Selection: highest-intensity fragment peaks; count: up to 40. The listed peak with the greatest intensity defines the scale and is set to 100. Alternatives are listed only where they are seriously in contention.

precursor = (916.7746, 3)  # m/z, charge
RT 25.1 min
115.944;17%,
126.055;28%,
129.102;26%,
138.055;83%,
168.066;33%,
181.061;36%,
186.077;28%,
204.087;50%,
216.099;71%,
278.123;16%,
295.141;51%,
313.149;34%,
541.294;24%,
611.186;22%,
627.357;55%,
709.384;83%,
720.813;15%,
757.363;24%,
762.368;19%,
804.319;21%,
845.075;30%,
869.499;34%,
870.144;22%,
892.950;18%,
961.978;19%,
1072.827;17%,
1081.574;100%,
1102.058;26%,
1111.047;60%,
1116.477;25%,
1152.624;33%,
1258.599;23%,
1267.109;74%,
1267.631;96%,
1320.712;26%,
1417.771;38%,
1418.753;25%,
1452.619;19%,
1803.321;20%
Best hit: SQPSQPSDHHETPPAAPDKNPQNIR
ID confidence: 90%
Chemical formula: C115H178N38O41; Calculated monoisotopic mass: 2747.3012 Da; Precursor error: +0.3 ppm; Cleavages seen: 10 of 24; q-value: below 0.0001; Protein match: Neural cell adhesion molecule L1-like protein (CHL1, G1SLX1); Position in protein: 711-735; Species: Oryctolagus cuniculus; Residues the ladder does not order: S1-Q2, S4-Q5, P6-H9, H10-T12, P14-A15, P17-D18, K19-N20, P21-R25
Annotation:
216.099  b2
295.141  b3-H2O
313.149  b3
541.294  y9++
627.357  y5
709.384  y13++
845.075  y23+++
869.499  y7
892.950  y16++
1081.574  y9
1111.047  y20++
1152.624  y10
1258.599  y23-NH3++
1267.109  y23++
1320.712  y12
1417.771  y13

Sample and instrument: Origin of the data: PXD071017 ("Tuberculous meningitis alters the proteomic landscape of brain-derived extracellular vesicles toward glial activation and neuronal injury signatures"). This one is from Oryctolagus cuniculus. Sample conditions: material: brain-derived extracellular vesicles. The protease used was trypsin. The instrument in this experiment was Orbitrap Exploris 240.